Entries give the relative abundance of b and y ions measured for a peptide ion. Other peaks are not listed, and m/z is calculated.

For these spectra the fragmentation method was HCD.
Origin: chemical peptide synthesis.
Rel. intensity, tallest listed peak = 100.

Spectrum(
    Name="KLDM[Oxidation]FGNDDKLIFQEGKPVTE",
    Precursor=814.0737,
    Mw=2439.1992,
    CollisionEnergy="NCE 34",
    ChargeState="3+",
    m_z=np.array([148.060, 242.186, 249.108, 348.177, 357.213, 445.229, 469.208, 504.249, 573.324, 590.769, 630.346, 647.311, 651.317, 703.853, 708.339, 759.388, 777.387, 822.381, 887.447, 937.408, 998.496, 1034.515, 1052.435, 1147.599, 1180.530, 1260.683, 1293.614, 1406.698]),
    y=np.array([41, 22, 94, 4, 37, 100, 2, 12, 8, 7, 29, 55, 11, 15, 8, 26, 7, 10, 16, 24, 9, 31, 41, 12, 13, 5, 4, 3]),
    ann=["y1", "b2", "y2", "y3", "b3", "y4", "b8^2", "b4", "y5", "b10^2", "y6", "b11^2", "b5", "b12^2", "b6", "y7", "b13^2", "b7", "y8", "b8", "b17^2", "y9", "b9", "y10", "b10", "y11", "b11", "b12"]
)

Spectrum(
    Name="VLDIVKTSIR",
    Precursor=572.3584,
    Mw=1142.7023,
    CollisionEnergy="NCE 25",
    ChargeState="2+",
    m_z=np.array([175.119, 213.160, 288.203, 302.692, 328.187, 352.227, 375.235, 408.769, 441.271, 466.282, 476.283, 522.824, 540.339, 604.378, 668.434, 703.446, 769.482, 816.530, 856.514, 931.557, 969.598, 1044.641]),
    y=np.array([12, 29, 2, 1, 59, 3, 9, 22, 32, 100, 40, 67, 15, 71, 2, 72, 4, 21, 1, 69, 2, 4]),
    ann=["y1", "b2", "y2", "y5^2", "b3", "y6^2", "y3", "y7^2", "b4", "y8^2", "y4", "y9^2", "b5", "y5", "b6", "y6", "b7", "y7", "b8", "y8", "b9", "y9"]
)

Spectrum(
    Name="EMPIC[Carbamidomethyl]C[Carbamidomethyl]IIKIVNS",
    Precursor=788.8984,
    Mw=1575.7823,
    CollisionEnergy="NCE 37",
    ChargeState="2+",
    m_z=np.array([106.050, 220.093, 261.090, 319.161, 358.143, 560.340, 631.258, 658.857, 673.424, 786.508, 791.288, 904.373, 946.539, 1017.457, 1106.570, 1258.636, 1316.707]),
    y=np.array([8, 100, 95, 20, 22, 83, 6, 5, 35, 9, 5, 9, 19, 17, 32, 6, 6]),
    ann=["y1", "y2", "b2", "y3", "b3", "y5", "b5", "y11^2", "y6", "y7", "b6", "b7", "y8", "b8", "y9", "b10", "y11"]
)

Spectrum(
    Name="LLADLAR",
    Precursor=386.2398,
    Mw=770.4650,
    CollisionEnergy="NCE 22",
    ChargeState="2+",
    m_z=np.array([175.119, 227.175, 246.156, 273.156, 298.213, 329.698, 359.240, 413.239, 474.267, 545.304, 658.388]),
    y=np.array([7, 25, 1, 1, 2, 3, 8, 1, 10, 100, 17]),
    ann=["y1", "b2", "y2", "y5^2", "b3", "y6^2", "y3", "b4", "y4", "y5", "y6"]
)